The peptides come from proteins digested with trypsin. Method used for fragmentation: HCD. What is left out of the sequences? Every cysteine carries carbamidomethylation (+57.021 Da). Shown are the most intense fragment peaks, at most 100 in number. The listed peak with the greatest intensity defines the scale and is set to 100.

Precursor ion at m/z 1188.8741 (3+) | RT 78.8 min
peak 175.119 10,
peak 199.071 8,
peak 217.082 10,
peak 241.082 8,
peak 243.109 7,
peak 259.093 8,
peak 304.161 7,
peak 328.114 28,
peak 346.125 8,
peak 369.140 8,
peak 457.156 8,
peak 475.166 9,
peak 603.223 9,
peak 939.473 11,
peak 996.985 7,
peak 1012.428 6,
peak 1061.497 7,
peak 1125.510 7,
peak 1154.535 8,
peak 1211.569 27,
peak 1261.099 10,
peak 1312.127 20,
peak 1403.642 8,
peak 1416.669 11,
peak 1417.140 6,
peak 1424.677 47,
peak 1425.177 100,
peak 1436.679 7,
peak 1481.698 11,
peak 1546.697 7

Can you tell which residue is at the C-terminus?
R, arginine.

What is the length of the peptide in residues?
Residue count: 30.

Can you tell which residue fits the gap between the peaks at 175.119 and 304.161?
Between the peaks lies a gap of 129.042, matching glutamate (E), for which the residue mass is 129.043.

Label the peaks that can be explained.
175.119 [y_1+ +R] | 304.161 [y_2+ +E] | 1012.428 [y_8+] | 1125.510 [y_9+ +L] | 939.473 [y_16++] | 996.985 [y_17++ +D] | 1061.497 [y_18++ +E] | 1154.535 [y_19++ +W] | 1211.569 [y_20++ +N] | 1261.099 [y_21++ +V] | 1424.677 [y_24++ +PET] | 1481.698 [y_25++ +N] | 217.082 [b_2+ +DT] | 346.125 [b_3+ +E] | 475.166 [b_4+ +E] | 603.223 [b_5+ +Q] | 199.071 [b_2-H2O+] | 328.114 [b_3-H2O+] | 457.156 [b_4-H2O+] | 241.082 [int EE-H2O] | 243.109 [int QN] | 259.093 [int EE] | 1425.177 [y_24++ iso1]

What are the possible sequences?
DTEEQNPETVNWEDRPSTPTILGYEVMEER
Probability: 0.99
Lower-ranked matches: none

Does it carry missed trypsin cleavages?
No.